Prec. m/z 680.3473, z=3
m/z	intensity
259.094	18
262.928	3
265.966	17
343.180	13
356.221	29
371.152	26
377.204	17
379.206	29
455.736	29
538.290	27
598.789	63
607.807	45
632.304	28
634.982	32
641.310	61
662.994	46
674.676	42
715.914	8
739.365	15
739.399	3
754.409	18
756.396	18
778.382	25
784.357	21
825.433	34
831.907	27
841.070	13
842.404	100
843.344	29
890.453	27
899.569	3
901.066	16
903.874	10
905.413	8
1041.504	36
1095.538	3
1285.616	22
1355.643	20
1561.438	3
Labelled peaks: b3 (356.221) | y3 (377.204) | b8-NH3 2+ (455.736) | b5-H2O (538.290) | b11-H2O 2+ (598.789) | b11 2+ (607.807) | y5 (641.310) | precursor-NH3 3+ (674.676) | y6 (754.409) | y7 (825.433) | b15 2+ (831.907) | y15 2+ (842.404) | y16-NH3 2+ (890.453) | y9 (1041.504) | b10-H2O (1095.538) | b12 (1285.616) | y12 (1355.643)
Putative IDs:
- ELIEAKNEADTAIYTTEK | 90%
Modified residues: none
Molecular formula: C88H143N21O34
Theoretical neutral mass: 2038.0106 Da
Bonds covered: 7 of 17
Organism: Chlamydomonas reinhardtii
Residues the ladder does not order: E1-I3, E4-K6, N7-A9, D10-T11, Y14-T15, T16-K18

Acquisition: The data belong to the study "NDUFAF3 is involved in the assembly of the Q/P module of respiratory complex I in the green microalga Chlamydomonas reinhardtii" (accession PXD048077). The sample material stems from Chlamydomonas reinhardtii. The study asks how mitochondrial complex I, including the ferredoxin bridge and carbonic anhydrase domain, is assembled in Chlamydomonas reinhardtii, focusing on the assembly factor NDUFAF3. Mitochondria from a strain with C-terminally 3xFLAG-tagged NDUFAF3 were used for anti-FLAG immunoprecipitations, compared with wild-type mitochondria. Protein G immunoprecipitations with or without TYKY antibodies were also run, and interacting proteins were identified by mass spectrometry. Recorded for this sample: material: purified mitochondria; extract: immunoprecipitation eluate. Proteolysis was carried out with trypsin. Spectrometer: Q Exactive.